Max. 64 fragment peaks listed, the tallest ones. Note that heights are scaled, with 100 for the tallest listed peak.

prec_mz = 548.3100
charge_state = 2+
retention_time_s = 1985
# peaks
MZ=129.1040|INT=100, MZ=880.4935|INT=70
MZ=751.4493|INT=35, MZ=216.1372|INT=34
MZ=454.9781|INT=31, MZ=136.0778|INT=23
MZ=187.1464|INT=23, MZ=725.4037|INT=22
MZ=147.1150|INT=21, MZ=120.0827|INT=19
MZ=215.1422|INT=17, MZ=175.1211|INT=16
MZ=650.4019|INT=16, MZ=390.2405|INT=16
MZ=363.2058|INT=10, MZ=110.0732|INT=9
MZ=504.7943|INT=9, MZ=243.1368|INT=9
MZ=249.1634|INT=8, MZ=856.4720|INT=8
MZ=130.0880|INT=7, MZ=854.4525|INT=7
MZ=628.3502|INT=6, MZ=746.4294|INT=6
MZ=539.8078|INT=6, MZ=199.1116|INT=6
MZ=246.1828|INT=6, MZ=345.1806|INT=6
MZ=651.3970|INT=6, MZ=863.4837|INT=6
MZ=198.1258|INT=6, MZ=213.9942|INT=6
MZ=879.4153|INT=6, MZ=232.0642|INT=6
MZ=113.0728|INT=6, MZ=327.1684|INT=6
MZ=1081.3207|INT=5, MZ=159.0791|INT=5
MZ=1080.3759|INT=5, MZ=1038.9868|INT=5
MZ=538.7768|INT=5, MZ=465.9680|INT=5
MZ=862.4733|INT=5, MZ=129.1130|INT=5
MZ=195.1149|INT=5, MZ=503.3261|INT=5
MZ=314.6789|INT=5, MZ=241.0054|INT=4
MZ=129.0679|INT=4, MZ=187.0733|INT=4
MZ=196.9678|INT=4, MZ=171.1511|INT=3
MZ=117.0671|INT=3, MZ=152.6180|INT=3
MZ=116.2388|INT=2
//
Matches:
1) SKETFLGSVK (confidence 0.99)
Monoisotopic mass: 1094.5972 Da
Precursor error: +7.5 ppm
Matched intensity: 55%
Bonds covered: 8 of 9
Order taken from the database: G7-S8
Fragment assignments:
- 147.1150: y1
- 246.1828: y2
- 390.2405: y4
- 503.3261: y5
- 650.4019: y6
- 751.4493: y7
- 880.4935: y8
- 504.7943: y9^2
- 216.1372: b2
- 345.1806: b3
- 129.1040: y1-18
- 130.0880: y1-17
- 862.4733: y8-18
- 198.1258: b2-18
- 199.1116: b2-17
- 327.1684: b3-18
- 539.8078: prec-17^2
- 120.0827: imm. F

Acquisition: The specimen is from Homo sapiens. The sample was digested using trypsin. Precursors were fragmented using HCD.